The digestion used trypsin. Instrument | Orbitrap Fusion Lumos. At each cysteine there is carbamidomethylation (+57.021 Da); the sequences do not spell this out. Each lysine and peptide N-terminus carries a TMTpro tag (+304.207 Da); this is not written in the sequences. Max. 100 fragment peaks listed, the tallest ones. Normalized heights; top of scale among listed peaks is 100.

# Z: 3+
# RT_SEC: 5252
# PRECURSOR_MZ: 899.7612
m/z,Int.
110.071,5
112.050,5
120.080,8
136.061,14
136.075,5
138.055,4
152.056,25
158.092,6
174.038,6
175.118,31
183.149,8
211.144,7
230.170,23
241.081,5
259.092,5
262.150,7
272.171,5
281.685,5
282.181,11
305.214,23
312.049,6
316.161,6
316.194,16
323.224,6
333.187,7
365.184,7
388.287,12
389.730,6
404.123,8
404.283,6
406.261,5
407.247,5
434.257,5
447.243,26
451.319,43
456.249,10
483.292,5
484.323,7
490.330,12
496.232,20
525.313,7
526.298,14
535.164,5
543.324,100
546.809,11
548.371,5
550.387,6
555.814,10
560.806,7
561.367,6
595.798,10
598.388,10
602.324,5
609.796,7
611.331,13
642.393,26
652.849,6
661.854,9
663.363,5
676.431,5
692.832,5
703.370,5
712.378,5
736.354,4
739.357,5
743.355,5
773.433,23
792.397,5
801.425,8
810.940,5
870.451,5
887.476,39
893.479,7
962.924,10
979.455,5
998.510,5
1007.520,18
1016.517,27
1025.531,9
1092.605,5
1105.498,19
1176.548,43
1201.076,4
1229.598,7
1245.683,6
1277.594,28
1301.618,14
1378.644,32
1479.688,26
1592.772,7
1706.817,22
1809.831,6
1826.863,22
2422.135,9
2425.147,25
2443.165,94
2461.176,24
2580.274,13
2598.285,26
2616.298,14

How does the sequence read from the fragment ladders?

From precursor m/z 899.7612 and charge 3+, the neutral mass comes to 2696.262 Da.

y-ion ladder, read starting at the C-terminus, from H2O plus a proton (19.018):
y1 175.118: +156.100 = R
y2 262.150: +87.032 = S
y3 333.187: +71.037 = A
y5 543.324: +210.137 = a gap consistent with L/I + P
y6 642.393: +99.069 = V
y7 773.433: +131.040 = M
y8 887.476: +114.043 = N
y9 1016.517: +129.041 = E
y10 1176.548: +160.031 = C(+57.02)
y11 1277.594: +101.046 = T
y12 1378.644: +101.050 = T
y13 1479.688: +101.044 = T
y14 1592.772: +113.084 = L/I
y15 1706.817: +114.045 = N
What remains between the final y ion and the whole peptide (MH+)? 990.45 = a stretch that the mass alone does not identify

b series read N-terminus first; origin at a proton (1.007):
b1 406.261: +405.254 = T with the terminal +304.21
b ion 1105.498: +699.237 = a stretch that the mass alone does not identify

Between the cleavages of b 406.261 and y 1706.817, by the precursor mass: 585.20 = a stretch that the mass alone does not identify

Combined: T<gap 585.20>NLTTTCENMV<gap 210.137>ASR. These steps give only the mass of each gap. L is written for L/I.

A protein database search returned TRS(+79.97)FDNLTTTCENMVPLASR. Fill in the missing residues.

585.20 Da is RS(+79.97)FD, whose residues add up to 585.195.
210.137 Da is PL, whose residues add up to 210.137.
Calculated mass 2696.262 Da; observed 2696.262 Da.

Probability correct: 0.98
Fragment ions: 120.080 is imm. F | 158.092 is y1-NH3 | 175.118 is y1 | 183.149 is PL-CO internal | 211.144 is PL internal | 262.150 is y2 | 281.685 is b2++ | 282.181 is PLA internal | 305.214 is cleaved tag | 316.161 is y3-NH3 | 316.194 is b3-H3PO4++ | 333.187 is y3 | 365.184 is b3++ | 389.730 is b4-H3PO4++ | 404.123 is CEN internal | 406.261 is b1 | 447.243 is b5-H3PO4++ | 496.232 is b5++ | 525.313 is y5-H2O | 526.298 is y5-NH3 | 535.164 is CENM internal | 543.324 is y5 | 560.806 is b7-H3PO4++ | 609.796 is b7++ | 611.331 is b8-H3PO4++ | 642.393 is y6 | 661.854 is b9-H3PO4++ | 712.378 is b10-H3PO4++ | 773.433 is y7 | 792.397 is b11-H3PO4++ | 870.451 is y8-NH3 | 887.476 is y8 | 893.479 is b5-H3PO4 | 962.924 is b13++ | 979.455 is b14-H3PO4++ | 998.510 is y9-H2O | 1007.520 is b6-H3PO4 | 1016.517 is y9 | 1105.498 is b6 | 1176.548 is y10 | 1277.594 is y11 | 1301.618 is b8-H2O | 1378.644 is y12 | 1479.688 is y13 | 1592.772 is y14 | 1706.817 is y15 | 1826.863 is b13-H3PO4